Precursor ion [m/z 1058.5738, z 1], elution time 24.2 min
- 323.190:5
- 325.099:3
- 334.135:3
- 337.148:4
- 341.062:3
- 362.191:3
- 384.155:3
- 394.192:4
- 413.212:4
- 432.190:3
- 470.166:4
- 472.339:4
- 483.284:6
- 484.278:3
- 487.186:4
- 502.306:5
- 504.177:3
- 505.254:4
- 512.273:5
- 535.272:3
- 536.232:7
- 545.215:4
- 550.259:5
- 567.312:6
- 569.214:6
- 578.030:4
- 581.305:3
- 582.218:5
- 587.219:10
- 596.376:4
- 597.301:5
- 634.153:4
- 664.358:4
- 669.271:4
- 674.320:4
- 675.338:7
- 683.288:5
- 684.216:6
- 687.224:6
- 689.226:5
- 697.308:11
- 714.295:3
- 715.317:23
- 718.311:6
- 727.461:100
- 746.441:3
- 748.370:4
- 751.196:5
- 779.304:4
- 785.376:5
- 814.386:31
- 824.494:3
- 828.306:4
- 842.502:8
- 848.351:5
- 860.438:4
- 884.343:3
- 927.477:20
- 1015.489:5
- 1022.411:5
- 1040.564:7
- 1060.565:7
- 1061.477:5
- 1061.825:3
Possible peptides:
1. SEDPGTKVLL (confidence 99%)
PTMs: none; Chemical formula: C46H79N11O17; Theoretical neutral mass: 1057.5655 Da; Precursor error: +0.9 ppm; Matched intensity: 51%; Bond coverage: 6 of 9; Protein: Integrator complex subunit 11 (INTS11, Q5TA45); Organism: Homo sapiens; Neutral mass: 1057.567 Da; Order not shown by the fragments: S1-E2, P4-T6
Explained peaks:
472.339	y(4)
483.284	int. PGTKV
569.214	b(6)-H2O
587.219	b(6)
596.376	int. PGTKVL
697.308	b(7)-H2O
715.317	b(7)
727.461	y(7)
814.386	b(8)
824.494	y(8)-H2O
842.502	y(8)
927.477	b(9)
1040.564	parent-H2O

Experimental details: The sample was prepared from Homo sapiens. Sample details: material: pleural effusion cells; clinical group: epithelioid malignant pleural mesothelioma; extract: HLA class I peptides (W6/32 immunoprecipitation). Digestion: none; peptides measured without protease treatment. The data come from Bruker Daltonics timsTOF series.